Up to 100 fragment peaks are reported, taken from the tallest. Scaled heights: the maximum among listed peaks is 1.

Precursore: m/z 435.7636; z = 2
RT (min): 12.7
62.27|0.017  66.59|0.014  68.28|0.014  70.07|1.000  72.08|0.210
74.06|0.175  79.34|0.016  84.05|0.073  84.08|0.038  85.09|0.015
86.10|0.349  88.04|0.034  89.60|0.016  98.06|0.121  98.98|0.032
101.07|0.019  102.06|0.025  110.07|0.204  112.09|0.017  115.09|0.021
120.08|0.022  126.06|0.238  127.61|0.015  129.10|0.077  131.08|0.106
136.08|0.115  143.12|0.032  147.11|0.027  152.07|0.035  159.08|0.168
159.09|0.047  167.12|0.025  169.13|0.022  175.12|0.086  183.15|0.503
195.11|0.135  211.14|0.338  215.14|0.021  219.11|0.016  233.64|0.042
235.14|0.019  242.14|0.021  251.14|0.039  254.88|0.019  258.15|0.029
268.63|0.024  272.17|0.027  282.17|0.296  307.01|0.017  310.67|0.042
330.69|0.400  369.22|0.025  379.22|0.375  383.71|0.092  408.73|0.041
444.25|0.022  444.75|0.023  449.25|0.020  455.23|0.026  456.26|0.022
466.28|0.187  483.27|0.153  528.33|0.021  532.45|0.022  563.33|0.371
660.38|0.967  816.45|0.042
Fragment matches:
175.12,y1 +R
272.17,y2 +P
369.22,y3 +P
466.28,y4 +P
233.64,y4^2+
563.33,y5 +P
282.17,y5^2+
660.38,y6 +P
330.69,y6^2+
211.14,b2 +PL
449.25,y4-17
183.15,a2
167.12,internal-PP-28
195.11,internal-PP
70.07,immonium P
86.10,immonium L/I
112.09,immonium R-17
Best candidate: PLPPPPPR [very strong]
Modifications: none | Share of listed intensity explained: 61% | Bond coverage: 6 of 7

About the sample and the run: The sample originates from Homo sapiens. Conditions of this sample: run type: fraction series; strain: Hep3B; material: cells; health: hepatocellular carcinoma; method: Q Exactive, data-dependent LC-MS/MS; fraction: fraction 24. Dissociation method: HCD.